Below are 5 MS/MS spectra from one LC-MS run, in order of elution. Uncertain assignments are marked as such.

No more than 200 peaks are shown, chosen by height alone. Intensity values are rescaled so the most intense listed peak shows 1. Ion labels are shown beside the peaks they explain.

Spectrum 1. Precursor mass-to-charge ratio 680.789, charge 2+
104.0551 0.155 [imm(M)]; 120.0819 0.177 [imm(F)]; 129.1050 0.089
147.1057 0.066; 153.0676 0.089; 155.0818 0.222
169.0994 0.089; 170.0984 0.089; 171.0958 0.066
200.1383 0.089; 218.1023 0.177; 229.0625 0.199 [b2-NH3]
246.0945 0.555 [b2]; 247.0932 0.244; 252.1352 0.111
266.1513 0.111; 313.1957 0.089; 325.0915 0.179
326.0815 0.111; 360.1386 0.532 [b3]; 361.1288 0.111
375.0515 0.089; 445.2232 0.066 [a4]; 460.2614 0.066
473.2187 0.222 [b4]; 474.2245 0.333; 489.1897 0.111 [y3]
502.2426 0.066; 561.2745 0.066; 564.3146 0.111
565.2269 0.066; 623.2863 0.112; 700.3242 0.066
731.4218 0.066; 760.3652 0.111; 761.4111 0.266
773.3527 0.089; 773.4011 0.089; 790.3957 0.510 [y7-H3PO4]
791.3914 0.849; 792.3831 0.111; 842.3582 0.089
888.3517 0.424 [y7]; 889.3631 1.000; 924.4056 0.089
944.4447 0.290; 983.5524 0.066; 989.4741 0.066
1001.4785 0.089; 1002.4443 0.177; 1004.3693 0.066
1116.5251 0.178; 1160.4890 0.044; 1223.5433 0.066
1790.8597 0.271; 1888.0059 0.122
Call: NMNLPNTSS(+79.97)FR, 75%; NMNLPNTS(+79.97)SFR, 10%; NMNLPNT(+79.97)SSFR, 5%
These differ only in where the modification sits.
Measured neutral mass: 1359.563 Da

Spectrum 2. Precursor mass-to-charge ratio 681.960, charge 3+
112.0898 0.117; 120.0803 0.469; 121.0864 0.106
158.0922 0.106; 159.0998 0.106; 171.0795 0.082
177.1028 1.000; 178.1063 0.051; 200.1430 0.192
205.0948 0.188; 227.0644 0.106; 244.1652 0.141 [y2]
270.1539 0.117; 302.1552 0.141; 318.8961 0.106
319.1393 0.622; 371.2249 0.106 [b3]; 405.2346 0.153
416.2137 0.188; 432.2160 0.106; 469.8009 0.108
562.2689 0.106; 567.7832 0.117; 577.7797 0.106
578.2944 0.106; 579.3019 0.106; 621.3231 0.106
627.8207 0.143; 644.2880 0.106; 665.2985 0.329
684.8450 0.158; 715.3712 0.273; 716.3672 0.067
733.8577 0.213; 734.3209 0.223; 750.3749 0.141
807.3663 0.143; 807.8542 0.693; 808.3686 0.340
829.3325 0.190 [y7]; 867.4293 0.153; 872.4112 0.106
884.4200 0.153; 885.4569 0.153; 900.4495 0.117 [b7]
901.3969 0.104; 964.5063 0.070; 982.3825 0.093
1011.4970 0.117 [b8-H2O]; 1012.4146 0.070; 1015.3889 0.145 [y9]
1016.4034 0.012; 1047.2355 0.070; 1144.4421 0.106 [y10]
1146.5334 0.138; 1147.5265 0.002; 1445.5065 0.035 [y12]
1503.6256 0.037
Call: KIELDDWEDAADMST(+79.97)PK, 55%; KIELDDWEDAADMS(+79.97)TPK, 35%
These differ only in where the modification sits.
Measured neutral mass: 2042.858 Da

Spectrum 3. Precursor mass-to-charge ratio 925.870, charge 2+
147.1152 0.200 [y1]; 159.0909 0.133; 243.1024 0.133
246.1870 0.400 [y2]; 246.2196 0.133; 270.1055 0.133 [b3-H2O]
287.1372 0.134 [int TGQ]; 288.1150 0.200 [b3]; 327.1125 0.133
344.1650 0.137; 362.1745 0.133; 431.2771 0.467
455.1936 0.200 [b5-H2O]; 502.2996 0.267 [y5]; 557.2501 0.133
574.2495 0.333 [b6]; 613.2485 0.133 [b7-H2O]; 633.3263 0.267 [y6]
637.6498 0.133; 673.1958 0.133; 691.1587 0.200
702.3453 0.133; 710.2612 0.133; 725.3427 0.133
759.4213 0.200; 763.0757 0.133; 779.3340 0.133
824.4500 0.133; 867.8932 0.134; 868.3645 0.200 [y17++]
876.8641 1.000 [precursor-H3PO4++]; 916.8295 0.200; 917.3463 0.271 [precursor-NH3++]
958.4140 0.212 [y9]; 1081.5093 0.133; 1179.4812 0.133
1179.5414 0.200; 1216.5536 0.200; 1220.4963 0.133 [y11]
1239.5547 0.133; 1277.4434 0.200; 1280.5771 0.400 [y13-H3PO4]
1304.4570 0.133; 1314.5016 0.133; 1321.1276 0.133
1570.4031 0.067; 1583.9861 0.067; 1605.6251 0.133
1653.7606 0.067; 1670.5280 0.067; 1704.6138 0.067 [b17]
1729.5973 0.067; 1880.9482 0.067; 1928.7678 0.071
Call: DATGQTGDM(+15.99)TGS(+79.97)MAGQVK, 55%; DATGQTGDM(+15.99)T(+79.97)GSMAGQVK, 30%
These differ only in where the modification sits.
Measured neutral mass: 1849.725 Da

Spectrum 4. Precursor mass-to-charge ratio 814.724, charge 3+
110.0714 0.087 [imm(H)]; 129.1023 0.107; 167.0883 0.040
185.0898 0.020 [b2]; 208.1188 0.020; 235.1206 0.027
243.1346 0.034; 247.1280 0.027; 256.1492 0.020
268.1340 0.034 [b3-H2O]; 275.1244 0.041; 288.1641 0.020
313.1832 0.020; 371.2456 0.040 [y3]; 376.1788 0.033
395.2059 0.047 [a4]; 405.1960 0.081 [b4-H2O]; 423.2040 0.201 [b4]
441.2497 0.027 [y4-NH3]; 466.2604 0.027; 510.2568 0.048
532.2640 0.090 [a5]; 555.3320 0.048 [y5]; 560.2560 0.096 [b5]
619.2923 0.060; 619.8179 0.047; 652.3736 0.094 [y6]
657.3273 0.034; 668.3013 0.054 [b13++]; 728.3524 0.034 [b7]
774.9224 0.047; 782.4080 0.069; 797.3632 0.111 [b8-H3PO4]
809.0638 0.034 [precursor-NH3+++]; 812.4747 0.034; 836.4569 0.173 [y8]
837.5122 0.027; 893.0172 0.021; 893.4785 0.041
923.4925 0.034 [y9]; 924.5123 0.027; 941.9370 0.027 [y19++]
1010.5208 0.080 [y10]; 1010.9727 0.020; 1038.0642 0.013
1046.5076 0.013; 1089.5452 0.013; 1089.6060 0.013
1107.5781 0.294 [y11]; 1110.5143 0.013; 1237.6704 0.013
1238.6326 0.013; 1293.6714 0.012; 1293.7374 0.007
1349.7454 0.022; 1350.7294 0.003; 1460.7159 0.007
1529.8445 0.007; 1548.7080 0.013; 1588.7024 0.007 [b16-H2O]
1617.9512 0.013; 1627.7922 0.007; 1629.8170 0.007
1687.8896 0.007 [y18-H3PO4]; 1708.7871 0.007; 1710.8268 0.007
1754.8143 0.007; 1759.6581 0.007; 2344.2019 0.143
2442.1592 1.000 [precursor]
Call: (+42.01)-AATHHPAS(+79.97)PTGGKPSSPSPPSPVR, 90%; (+42.01)-AATHHPASPT(+79.97)GGKPSSPSPPSPVR, 5%
These differ only in where the modification sits.
Backbone bonds with an ion: 11 of 23
Measured neutral mass: 2441.150 Da

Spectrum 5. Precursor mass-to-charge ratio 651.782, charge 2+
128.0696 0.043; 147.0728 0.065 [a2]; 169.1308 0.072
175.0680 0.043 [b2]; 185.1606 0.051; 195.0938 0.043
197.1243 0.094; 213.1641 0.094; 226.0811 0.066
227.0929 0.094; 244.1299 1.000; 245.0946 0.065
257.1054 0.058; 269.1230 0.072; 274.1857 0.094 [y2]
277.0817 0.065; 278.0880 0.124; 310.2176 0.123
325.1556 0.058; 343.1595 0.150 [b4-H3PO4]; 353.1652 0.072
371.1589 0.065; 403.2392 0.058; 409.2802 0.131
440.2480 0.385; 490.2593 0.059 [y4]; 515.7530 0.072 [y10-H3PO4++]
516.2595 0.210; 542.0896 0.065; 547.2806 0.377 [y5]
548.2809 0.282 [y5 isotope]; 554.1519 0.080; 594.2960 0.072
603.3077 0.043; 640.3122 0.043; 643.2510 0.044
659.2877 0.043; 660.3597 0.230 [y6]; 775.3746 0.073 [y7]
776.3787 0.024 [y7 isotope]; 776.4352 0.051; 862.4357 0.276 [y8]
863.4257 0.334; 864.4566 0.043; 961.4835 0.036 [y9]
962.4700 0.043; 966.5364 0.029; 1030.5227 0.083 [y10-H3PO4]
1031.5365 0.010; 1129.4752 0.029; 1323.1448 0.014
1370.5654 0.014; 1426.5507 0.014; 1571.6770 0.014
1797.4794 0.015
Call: SSS(+79.97)VSDLGSEVR, 95%
Backbone bonds with an ion: 8 of 11
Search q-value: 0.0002
Measured neutral mass: 1301.549 Da

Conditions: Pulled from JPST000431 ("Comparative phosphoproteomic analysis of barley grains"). Experimental condition: organism: Hordeum vulgare; material: seed embryo; extract: phosphopeptide enrichment (HAMMOC). Digested with trypsin. Mass spectrometer: TripleTOF 5600.